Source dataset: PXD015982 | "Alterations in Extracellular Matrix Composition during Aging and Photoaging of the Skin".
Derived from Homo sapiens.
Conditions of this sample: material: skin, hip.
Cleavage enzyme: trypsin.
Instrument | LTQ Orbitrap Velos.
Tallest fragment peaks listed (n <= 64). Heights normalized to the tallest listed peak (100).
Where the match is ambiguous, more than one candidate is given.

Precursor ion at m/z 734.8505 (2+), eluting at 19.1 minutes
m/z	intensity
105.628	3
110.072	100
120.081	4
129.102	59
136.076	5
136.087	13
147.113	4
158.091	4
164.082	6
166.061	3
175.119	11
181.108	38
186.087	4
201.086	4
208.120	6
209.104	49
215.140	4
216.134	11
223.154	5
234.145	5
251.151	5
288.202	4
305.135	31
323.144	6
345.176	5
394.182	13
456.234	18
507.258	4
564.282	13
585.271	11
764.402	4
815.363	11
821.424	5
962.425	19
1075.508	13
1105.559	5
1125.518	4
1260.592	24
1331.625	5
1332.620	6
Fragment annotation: y1 +R 175.12; y4 +HGS 456.23; y5 +E 585.27; y7 +TE 815.36; y8 +F 962.43; y9 +L 1075.51; y11 +NA 1260.59; y12 +A 1331.63; b2 +HA 209.10; b3 +N 323.14; b4 +A 394.18; b5 +L 507.26; y1-NH3 158.09; b3-H2O 305.14; a2 181.11; int AN 186.09; imm. H 110.07; imm. F 120.08; y12 13C 1332.62
Suggested sequence: HANALFTEEHGSR
Confidence in the match: near certain
Modifications: none
Molecular formula: C62H93N21O21
Explained intensity: 68%
Cleavages seen: 9 of 12
Protein: Collagen alpha-5(VI) chain (COL6A5, A8TX70)
Residues: 899-911
Order not fixed by the main ion series: T7-E8, H10-S12